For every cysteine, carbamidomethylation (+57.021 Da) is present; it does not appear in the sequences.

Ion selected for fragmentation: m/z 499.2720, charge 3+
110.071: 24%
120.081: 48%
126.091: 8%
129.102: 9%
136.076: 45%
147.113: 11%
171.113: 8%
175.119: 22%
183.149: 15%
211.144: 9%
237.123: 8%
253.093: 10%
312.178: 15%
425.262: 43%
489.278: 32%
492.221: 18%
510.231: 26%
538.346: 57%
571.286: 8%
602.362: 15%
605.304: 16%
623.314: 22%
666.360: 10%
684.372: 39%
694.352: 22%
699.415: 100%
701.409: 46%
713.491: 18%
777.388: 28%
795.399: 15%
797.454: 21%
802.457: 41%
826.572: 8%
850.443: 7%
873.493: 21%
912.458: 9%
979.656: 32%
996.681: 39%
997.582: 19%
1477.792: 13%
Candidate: HDVASLATYILHR
Match confidence: high
Modifications: none
Cleavages seen: 9 of 12
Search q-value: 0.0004
Stretches of unproven order: H1-D2, V3-S5
Annotation: immonium H at 110.07, immonium Y at 136.08, int(VA) at 171.11, y1 at 175.12, b2 at 253.09, y2 at 312.18, y3 at 425.26, b5-18 at 492.22, b5 at 510.23, y4 at 538.35, b6-18 at 605.30, b6 at 623.31, a7 at 666.36, b7 at 694.35, y5 at 701.41, b8-18 at 777.39, b8 at 795.40, y6 at 802.46, y7 at 873.49

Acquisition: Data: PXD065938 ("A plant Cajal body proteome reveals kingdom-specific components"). Organism(s): Nicotiana benthamiana. Sample conditions: material: leaf nuclear fractions and isolated Cajal bodies; extract: fluorescence-activated sorted nuclei and particles, crosslink reversed; method: label-free, Orbitrap Exploris 480, top20 HCD; pooled peak list. The proteins underwent trypsin digestion. These are deconvoluted peaks, so an ion of higher charge, the precursor included, can appear at its 1+ m/z.